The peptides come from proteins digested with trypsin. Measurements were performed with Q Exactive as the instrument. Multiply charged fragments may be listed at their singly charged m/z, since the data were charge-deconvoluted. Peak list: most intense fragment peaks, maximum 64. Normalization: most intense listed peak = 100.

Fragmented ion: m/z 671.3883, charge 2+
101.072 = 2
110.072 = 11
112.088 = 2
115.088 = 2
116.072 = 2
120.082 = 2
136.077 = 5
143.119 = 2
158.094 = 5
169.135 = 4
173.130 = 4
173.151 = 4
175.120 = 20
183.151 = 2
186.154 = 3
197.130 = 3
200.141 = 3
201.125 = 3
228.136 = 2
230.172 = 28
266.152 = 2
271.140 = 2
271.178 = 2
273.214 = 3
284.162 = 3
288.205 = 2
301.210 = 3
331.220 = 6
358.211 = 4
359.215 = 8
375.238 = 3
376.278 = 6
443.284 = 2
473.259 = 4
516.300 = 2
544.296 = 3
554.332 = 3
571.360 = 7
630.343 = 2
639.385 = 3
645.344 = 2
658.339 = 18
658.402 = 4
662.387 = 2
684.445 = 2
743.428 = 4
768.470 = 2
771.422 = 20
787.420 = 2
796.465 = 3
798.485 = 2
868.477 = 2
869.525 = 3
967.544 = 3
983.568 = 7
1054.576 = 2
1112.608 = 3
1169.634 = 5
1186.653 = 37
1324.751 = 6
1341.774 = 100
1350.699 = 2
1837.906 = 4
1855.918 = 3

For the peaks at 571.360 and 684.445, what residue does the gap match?
It works out to 113.085, which fits leucine or isoleucine (L/I) (residue mass 113.084).

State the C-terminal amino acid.
It is arginine (R).

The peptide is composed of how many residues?
Residues: 10.

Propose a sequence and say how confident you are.
(tmt)-ENANLPVSLR
Confidence: 99%

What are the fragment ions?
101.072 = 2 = n/a
110.072 = 11 = n/a
112.088 = 2 = immonium R-NH3
115.088 = 2 = n/a
116.072 = 2 = n/a
120.082 = 2 = n/a
136.077 = 5 = n/a
143.119 = 2 = n/a
158.094 = 5 = y1-NH3
169.135 = 4 = n/a
173.130 = 4 = n/a
173.151 = 4 = n/a
175.120 = 20 = y1
183.151 = 2 = n/a
186.154 = 3 = n/a
197.130 = 3 = n/a
200.141 = 3 = n/a
201.125 = 3 = n/a
228.136 = 2 = n/a
230.172 = 28 = tag ion
266.152 = 2 = int. PVS-H2O
271.140 = 2 = n/a
271.178 = 2 = y2-NH3
273.214 = 3 = n/a
284.162 = 3 = int. PVS
288.205 = 2 = y2
301.210 = 3 = n/a
331.220 = 6 = a1
358.211 = 4 = y3-NH3
359.215 = 8 = b1
375.238 = 3 = y3
376.278 = 6 = n/a
443.284 = 2 = n/a
473.259 = 4 = b2
516.300 = 2 = a3
544.296 = 3 = b3
554.332 = 3 = y5-NH3
571.360 = 7 = y5
630.343 = 2 = a4
639.385 = 3 = n/a
645.344 = 2 = n/a
658.339 = 18 = b4
658.402 = 4 = n/a
662.387 = 2 = precursor-H2O++
684.445 = 2 = y6
743.428 = 4 = a5
768.470 = 2 = n/a
771.422 = 20 = b5
787.420 = 2 = n/a
796.465 = 3 = n/a
798.485 = 2 = y7
868.477 = 2 = b6
869.525 = 3 = y8
967.544 = 3 = b7
983.568 = 7 = y9
1054.576 = 2 = b8
1112.608 = 3 = n/a
1169.634 = 5 = n/a
1186.653 = 37 = n/a
1324.751 = 6 = n/a
1341.774 = 100 = precursor
1350.699 = 2 = n/a
1837.906 = 4 = n/a
1855.918 = 3 = n/a

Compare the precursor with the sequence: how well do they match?
Compared with the calculated m/z (671.3880), the error amounts to +0.4 ppm.

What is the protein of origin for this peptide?
Class I SAM-dependent methyltransferase (H16_A2803, Q0K7Y9), residues 20 to 29.